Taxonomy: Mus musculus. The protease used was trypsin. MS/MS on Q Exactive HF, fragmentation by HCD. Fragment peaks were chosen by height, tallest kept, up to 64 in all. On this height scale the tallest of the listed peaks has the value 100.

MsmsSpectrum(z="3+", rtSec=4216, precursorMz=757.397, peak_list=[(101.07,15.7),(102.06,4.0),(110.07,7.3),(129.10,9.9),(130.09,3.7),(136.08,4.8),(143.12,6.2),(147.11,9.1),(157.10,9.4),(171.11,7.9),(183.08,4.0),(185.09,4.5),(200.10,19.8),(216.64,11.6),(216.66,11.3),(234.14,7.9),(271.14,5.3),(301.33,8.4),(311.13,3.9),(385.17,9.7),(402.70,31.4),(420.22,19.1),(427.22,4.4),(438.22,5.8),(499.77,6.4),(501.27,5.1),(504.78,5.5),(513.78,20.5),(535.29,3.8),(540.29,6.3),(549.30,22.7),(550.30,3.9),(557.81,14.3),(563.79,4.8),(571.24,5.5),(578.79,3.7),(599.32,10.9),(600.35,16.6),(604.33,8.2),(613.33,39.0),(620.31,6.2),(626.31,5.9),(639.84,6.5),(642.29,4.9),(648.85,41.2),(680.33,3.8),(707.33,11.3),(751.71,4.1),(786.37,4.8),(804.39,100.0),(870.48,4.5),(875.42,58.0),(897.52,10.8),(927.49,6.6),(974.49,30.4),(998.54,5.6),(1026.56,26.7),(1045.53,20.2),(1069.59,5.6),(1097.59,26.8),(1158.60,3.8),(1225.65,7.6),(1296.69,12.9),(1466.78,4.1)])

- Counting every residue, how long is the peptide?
  Length: 22 residues.

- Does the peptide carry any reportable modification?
  No modification to report.

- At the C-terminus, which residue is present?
  K (lysine).

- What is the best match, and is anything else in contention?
  #1 VGSSLRPSLEAQAVAPSAEWSK [high, 99%]

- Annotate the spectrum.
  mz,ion
147.11,y1 +K
234.14,y2 +S
420.22,y3 +W
620.31,y5 +AE
707.33,y6 +S
804.39,y7 +P
402.70,y7++
875.42,y8 +A
438.22,y8++
974.49,y9 +V
1045.53,y10 +A
157.10,b2 +VG
600.35,b6
897.52,b9 +PSL
1026.56,b10 +E
513.78,b10++
1097.59,b11 +A
549.30,b11++
1225.65,b12 +Q
613.33,b12++
1296.69,b13 +A
648.85,b13++
130.09,y1-NH3
786.37,y7-H2O
504.78,b10-H2O++
540.29,b11-H2O++
604.33,b12-H2O++
639.84,b13-H2O++
129.10,a2
143.12,internal-AV-CO
171.11,internal-AV
185.09,internal-PS
200.10,internal-AQ
271.14,internal-AQA
385.17,internal-PSAE
427.22,internal-PSLE
626.31,internal-PSLEAQ
101.07,imm(Q)
102.06,imm(E)

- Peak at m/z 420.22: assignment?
  The annotation at m/z 420.22 is y3, which stands for the last 3 residues (WSK), charge 1+.